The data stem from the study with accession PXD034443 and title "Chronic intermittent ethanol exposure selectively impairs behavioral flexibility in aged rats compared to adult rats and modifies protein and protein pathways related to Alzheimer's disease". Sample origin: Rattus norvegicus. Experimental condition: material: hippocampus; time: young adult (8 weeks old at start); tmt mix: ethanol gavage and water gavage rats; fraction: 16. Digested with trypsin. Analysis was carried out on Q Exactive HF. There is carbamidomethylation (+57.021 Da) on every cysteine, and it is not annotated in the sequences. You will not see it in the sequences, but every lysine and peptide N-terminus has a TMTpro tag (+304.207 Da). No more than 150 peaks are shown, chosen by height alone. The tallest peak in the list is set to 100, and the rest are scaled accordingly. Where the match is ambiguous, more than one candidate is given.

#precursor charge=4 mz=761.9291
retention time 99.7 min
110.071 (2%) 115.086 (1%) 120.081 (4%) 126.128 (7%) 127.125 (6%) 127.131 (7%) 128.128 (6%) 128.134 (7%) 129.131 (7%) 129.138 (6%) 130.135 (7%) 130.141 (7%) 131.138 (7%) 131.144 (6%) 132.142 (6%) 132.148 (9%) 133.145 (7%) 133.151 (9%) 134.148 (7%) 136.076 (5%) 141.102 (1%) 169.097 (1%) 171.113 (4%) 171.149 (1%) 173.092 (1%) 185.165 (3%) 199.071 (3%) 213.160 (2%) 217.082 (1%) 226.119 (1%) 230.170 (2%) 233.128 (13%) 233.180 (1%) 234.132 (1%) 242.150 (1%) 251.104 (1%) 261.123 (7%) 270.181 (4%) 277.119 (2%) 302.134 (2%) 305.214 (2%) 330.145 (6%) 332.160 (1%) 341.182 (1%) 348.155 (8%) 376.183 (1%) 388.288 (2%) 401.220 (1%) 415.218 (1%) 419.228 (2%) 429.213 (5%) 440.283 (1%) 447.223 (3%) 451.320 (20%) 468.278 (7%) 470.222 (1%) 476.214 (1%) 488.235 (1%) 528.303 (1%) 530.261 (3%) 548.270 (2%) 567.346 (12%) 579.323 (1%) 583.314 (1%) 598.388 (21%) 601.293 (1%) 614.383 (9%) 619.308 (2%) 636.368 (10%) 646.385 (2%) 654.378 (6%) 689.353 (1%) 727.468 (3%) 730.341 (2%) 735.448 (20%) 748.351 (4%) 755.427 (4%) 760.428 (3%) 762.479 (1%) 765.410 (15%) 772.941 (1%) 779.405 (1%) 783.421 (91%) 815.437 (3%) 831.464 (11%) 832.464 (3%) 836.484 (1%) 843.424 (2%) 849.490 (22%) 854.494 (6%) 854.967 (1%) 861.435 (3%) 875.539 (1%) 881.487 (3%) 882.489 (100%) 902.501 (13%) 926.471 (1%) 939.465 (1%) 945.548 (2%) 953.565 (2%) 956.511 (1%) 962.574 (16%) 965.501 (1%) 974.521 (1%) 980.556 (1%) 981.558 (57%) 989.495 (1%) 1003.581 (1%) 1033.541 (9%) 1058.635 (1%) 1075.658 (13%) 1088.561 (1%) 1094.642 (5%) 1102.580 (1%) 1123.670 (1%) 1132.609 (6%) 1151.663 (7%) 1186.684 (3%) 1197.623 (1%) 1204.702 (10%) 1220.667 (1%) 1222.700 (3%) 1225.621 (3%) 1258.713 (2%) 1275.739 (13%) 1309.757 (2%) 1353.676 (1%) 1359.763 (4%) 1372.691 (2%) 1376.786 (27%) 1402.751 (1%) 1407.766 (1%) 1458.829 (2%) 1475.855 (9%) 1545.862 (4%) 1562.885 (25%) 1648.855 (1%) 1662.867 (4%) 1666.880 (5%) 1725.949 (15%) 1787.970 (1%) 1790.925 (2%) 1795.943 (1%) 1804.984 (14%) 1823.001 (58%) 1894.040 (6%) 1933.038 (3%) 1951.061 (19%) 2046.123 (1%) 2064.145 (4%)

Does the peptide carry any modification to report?
No modifications to list.

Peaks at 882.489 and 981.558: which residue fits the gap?
The gap equals 99.069 and corresponds to valine (V), which has a residue mass of 99.068.

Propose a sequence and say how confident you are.
YVSEVVIGAPYSVTAELLNHFK [0.99]

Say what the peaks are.
882.489 b5 | 783.421 b4 | 1823.001 y13 | 981.558 b6 | 1376.786 y9 | 1562.885 y11 | 849.490 y4 | 598.388 y2 | 735.448 y3 | 451.320 y1 | 1951.061 y15 | 962.574 y5 | 1725.949 y12 | 765.410 b4-H2O | 1804.984 y13-H2O | 1275.739 y8 | 1075.658 y6 | 233.128 int(PY-CO) | 567.346 b2 | 636.368 b3-H2O | 1204.702 y7 | 133.151 tag reporter | 1475.855 y10 | 132.148 tag reporter | 348.155 int(PYS) | 468.278 b1 | 133.145 tag reporter | 131.138 tag reporter | 128.134 tag reporter | 126.128 tag reporter | 261.123 int(PY) | 1151.663 b8 | 127.131 tag reporter | 134.148 tag reporter | 130.141 tag reporter | 130.135 tag reporter | 129.131 tag reporter | 330.145 int(PYS-H2O) | 129.138 tag reporter | 1894.040 y14 | 132.142 tag reporter | 131.144 tag reporter | 127.125 tag reporter | 128.128 tag reporter | 654.378 b3 | 854.494 a5 | 136.076 immonium Y | 1094.642 b7 | 171.113 int(IG) | 2064.145 y16 | 1545.862 y11-NH3 | 270.181 int(VIG) | 755.427 a4 | 120.081 immonium F | 1359.763 y9-NH3 | 1933.038 y15-H2O | 185.165 int(VI-CO) | 1222.700 b9 | 199.071 int(SE-H2O) | 1186.684 y7-H2O | 447.223 int(PYSV) | 305.214 whole tag | 110.071 immonium H | 945.548 y5-NH3 | 548.270 int(PYSVT) | 213.160 int(VI) | 619.308 int(PYSVTA) | 953.565 a6 | 1458.829 y10-NH3 | 302.134 int(TAE) | 1258.713 y8-NH3 | 217.082 int(SE) | 415.218 int(VSEV) | 251.104 int(YS) | 242.150 int(IGA) | 141.102 int(AP-CO) | 226.119 int(GAP) | 854.967 y12-NH3++ | 234.132 int(PY-CO) isotope | 440.283 a1 | 169.097 int(AP) | 332.160 int(APY) | 772.941 y11-H2O++ | 1123.670 a8 | 2046.123 y16-H2O | 1058.635 y6-NH3 | 173.092 int(TA)

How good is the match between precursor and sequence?
Error in ppm: -0.2 (calculated m/z 761.9293).

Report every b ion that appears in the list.
b1, b2, b3, b4, b5, b6, b7, b8 and b9.

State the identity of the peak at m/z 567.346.
m/z 567.346, ion b2, the first 2 residues (YV), charge 1+.